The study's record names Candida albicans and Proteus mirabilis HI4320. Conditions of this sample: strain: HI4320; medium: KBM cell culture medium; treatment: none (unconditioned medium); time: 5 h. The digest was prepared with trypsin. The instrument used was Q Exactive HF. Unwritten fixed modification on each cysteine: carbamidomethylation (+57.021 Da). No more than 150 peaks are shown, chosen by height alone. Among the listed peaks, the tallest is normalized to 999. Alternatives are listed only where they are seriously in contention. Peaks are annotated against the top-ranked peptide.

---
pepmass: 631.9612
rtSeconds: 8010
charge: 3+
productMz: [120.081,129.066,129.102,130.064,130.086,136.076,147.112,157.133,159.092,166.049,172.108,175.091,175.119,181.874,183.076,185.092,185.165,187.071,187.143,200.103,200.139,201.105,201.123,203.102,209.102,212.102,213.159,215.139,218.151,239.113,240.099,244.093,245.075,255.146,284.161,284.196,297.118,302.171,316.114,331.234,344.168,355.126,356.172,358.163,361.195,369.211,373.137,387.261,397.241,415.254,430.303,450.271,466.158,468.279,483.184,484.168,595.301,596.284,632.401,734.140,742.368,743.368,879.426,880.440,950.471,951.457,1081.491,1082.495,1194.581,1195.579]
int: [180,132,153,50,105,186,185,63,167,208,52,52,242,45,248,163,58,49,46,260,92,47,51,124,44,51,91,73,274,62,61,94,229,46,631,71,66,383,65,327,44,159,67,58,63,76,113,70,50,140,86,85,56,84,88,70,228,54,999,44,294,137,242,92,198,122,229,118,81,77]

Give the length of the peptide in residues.
Residue count: 16.

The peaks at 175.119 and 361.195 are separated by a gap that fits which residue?
The gap equals 186.076 and corresponds to tryptophan (W), which has a residue mass of 186.079.

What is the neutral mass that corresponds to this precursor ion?
1892.862 Da, which is the difference m/z − 1.00728 multiplied by 3.

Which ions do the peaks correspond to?
imm. F 120.081 | imm. Y 136.076 | imm. W 159.092 | a2 172.108 | y1 175.119 | b2-NH3 183.076 | b2 200.103 | b2 iso1 201.105 | internal-GAD 244.093 | internal-ADE 316.114 | y2-NH3 344.168 | internal-AHF 356.172 | internal-DEI 358.163 | y2 361.195 | internal-GADE 373.137 | y4 595.301 | y5 742.368 | y5 iso1 743.368 | y6 879.426 | y7 950.471 | y8 1081.491 | y8 iso1 1082.495 | y9 1194.581 | y9 iso1 1195.579

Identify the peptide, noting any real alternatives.
AQQGADEIMAHFAYWR (0.99)

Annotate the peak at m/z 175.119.
m/z 175.119 is y1: the last residue (R), charge 1+.

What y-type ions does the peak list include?
y1, y2, y4, y5, y6, y7, y8 and y9.

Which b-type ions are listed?
b2.

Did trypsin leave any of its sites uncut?
None.